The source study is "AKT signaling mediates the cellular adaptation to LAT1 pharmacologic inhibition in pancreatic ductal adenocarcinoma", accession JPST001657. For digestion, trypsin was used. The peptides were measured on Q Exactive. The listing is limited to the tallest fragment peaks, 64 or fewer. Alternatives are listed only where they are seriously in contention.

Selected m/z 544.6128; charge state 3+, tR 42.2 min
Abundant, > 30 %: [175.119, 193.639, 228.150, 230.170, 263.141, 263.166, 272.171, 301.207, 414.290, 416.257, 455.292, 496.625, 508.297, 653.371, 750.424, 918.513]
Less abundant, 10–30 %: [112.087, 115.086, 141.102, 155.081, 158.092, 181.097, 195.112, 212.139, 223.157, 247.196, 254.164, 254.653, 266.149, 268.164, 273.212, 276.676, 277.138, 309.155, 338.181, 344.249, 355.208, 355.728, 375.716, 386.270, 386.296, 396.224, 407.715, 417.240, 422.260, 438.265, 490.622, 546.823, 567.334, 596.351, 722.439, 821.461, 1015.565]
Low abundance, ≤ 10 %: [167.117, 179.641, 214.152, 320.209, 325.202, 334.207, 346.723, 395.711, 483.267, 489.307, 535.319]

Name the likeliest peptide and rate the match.
1. [TMT6plex]-RS[Phospho]PPAPGLQPM[Oxidation]R, 98%

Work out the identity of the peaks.
112.087 [Imm-R-NH3] | 158.092 [y1-NH3] | 175.119 [y1] | 193.639 [b1++] | 228.150 [b2-H3PO4++] | 230.170 [whole tag] | 276.676 [b3-H3PO4++] | 277.138 [b2++] | 325.202 [b4-H3PO4++] | 355.208 [y3-CH4SO] | 375.716 [y7-CH4SO++] | 386.270 [b1] | 407.715 [y7++] | 455.292 [b2-H3PO4] | 483.267 [y4-CH4SO] | 596.351 [y5-CH4SO] | 653.371 [y6-CH4SO] | 750.424 [y7-CH4SO] | 821.461 [y8-CH4SO] | 918.513 [y9-CH4SO] | 1015.565 [y10-CH4SO]

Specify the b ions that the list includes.
b1 and b2.

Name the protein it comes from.
Fos-related antigen 2 (FOSL2, P15408), residues 199 to 210.

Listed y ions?
y1 and y7.